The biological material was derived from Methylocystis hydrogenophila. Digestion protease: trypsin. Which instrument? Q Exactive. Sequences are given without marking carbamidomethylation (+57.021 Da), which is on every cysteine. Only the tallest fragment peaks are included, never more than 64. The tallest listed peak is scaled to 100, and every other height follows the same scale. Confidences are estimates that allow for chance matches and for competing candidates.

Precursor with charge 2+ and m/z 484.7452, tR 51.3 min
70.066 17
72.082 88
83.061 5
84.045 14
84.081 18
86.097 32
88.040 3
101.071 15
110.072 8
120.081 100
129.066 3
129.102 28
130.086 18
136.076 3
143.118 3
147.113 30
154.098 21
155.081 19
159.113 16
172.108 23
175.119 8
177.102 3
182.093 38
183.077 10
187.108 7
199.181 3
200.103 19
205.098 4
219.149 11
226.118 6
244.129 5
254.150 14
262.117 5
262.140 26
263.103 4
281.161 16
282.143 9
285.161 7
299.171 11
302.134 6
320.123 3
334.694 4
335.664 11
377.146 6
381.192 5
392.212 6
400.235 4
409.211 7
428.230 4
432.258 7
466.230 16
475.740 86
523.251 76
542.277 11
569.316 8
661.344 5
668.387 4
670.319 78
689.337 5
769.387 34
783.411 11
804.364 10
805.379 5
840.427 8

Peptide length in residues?
Residues: 9.

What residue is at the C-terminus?
Lysine (K).

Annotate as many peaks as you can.
147.113 (y1), 262.140 (y2), 409.211 (y3), 466.230 (y4), 523.251 (y5), 670.319 (y6), 335.664 (y6 2+), 769.387 (y7), 840.427 (y8), 200.103 (b2), 299.171 (b3), 129.102 (y1-H2O), 130.086 (y1-NH3), 244.129 (y2-H2O), 182.093 (b2-H2O), 183.077 (b2-NH3), 281.161 (b3-H2O), 282.143 (b3-NH3), 428.230 (b4-H2O), 542.277 (b6-H2O), 689.337 (b7-H2O), 804.364 (b8-H2O), 101.071 (a1), 172.108 (a2), 475.740 (parent-H2O 2+), 177.102 (int(FG-CO)), 205.098 (int(FG)), 262.117 (int(FGG)), 263.103 (int(FD)), 320.123 (int(GFD)), 377.146 (int(GGFD)), 72.082 (immonium V), 84.045 (immonium Q-NH3), 84.081 (immonium K-NH3), 88.040 (immonium D), 120.081 (immonium F)

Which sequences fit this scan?
QAVFGGFDK (secure, 99%)

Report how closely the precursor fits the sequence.
Theory gives m/z 484.7454; the error is then -0.5 ppm.